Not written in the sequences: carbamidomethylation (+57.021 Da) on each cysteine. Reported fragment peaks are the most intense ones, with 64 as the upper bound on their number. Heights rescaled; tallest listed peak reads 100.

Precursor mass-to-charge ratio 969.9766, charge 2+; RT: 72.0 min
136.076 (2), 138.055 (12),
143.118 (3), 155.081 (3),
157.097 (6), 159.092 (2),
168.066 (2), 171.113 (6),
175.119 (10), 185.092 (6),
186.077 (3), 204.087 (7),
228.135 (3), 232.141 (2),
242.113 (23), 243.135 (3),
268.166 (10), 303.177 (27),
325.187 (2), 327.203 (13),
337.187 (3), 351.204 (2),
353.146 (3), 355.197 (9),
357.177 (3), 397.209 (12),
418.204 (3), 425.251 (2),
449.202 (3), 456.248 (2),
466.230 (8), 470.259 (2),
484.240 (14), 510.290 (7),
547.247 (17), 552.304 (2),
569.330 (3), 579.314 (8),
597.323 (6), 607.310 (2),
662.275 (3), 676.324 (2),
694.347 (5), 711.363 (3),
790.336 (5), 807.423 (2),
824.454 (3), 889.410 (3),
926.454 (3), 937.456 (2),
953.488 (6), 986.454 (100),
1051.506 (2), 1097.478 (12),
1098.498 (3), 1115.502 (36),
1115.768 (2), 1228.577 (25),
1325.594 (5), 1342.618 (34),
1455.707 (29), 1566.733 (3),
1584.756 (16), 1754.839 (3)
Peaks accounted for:
int GL-28	143.118
int PG	155.081
a2	157.097
int GL	171.113
y1	175.119
b2	185.092
int LN	228.135
y2	232.141
b3	242.113
int LE	243.135
int PGL	268.166
y3	303.177
int PVQ	325.187
a4	327.203
b4-18	337.187
b4	355.197
int ELN	357.177
int PGLE	397.209
y4	418.204
a5	456.248
b5-18	466.230
int LELN	470.259
b5	484.240
int PGLEL	510.290
y5	547.247
a6	569.330
b6-18	579.314
b6	597.323
y6	662.275
b7-17	694.347
b7	711.363
y7	790.336
b8-17	807.423
b8	824.454
y8	889.410
y17(2+)	926.454
b9	953.488
y9	986.454
y10-18	1097.478
y10	1115.502
y11	1228.577
y12-17	1325.594
y12	1342.618
y13	1455.707
y14-18	1566.733
y14	1584.756
y16	1754.839
Best candidate: SPGLELNLEPVQDEDAGR (99%)
Modified residues: none; Elemental formula: C81H131N23O32; Monoisotopic mass: 1937.9330 Da; Precursor mass error: +2.9 ppm; Matched intensity: 90%; Precursor neutral mass: 1937.939 Da; Order not fixed by the main ion series: none

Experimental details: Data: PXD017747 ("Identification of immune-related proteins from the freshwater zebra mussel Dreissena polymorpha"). The sample was sourced from Dreissena polymorpha. The proteins were cleaved with trypsin. The instrument in this experiment was Q Exactive HF.